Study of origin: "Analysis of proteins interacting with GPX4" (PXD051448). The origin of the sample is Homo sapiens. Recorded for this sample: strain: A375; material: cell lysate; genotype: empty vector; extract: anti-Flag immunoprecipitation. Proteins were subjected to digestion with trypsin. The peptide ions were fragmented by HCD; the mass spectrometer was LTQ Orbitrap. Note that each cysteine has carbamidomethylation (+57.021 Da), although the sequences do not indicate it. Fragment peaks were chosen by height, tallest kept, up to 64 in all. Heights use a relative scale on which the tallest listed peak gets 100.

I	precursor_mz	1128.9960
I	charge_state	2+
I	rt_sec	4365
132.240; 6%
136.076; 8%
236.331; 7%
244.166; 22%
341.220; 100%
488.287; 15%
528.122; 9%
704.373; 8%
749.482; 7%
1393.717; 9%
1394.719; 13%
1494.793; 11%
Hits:
1. DYDEEEEPQAPQESTPAPPK: 60%
Peak annotations:
- 136.076: immonium Y
- 244.166: y2
- 341.220: y3